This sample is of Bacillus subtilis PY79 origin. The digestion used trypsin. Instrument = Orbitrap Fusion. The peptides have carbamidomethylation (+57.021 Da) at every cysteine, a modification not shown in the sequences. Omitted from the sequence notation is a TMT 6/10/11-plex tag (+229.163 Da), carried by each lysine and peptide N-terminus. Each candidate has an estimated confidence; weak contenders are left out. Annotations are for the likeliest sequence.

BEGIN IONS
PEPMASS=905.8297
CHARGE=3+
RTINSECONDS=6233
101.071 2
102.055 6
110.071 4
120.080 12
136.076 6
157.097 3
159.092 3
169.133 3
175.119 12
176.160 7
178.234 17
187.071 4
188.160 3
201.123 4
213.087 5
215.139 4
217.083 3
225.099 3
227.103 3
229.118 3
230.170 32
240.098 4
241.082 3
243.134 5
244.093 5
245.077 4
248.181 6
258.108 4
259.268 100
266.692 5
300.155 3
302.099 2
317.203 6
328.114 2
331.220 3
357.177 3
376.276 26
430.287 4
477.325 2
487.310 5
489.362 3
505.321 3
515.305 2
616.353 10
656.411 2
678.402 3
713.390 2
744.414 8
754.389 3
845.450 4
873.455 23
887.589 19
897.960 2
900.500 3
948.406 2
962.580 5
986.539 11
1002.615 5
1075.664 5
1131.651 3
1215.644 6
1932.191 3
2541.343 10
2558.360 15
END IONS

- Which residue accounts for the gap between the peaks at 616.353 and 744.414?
  Spacing 128.061 -> glutamine (Q), residue mass 128.059.

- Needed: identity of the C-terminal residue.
  Arginine [R].

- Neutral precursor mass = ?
  First m/z − 1.00728, then × 3: 2714.467 Da.

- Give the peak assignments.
  175.12: y1 +R
266.69: y2(2+) +K
887.59: y5 +LIE
1002.62: y6 +D
1131.65: y7 +E
317.20: b1 +S
430.29: b2 +L
487.31: b3 +G
616.35: b4 +E
744.41: b5 +Q
873.46: b6 +E
986.54: b7 +L
300.16: internal-LGE
357.18: internal-LDQ
101.07: imm(Q)
102.06: imm(E)
230.17: cleaved tag

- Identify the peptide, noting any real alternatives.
  SLGEQELLDQEIEDLIEKR
Chance of being right: 0.99

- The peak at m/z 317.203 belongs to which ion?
  m/z 317.203 is labelled b1, which refers to the first residue (S), charge 1+.

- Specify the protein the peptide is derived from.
  Cysteine--tRNA ligase (cysS, Q06752), residues 409 to 427.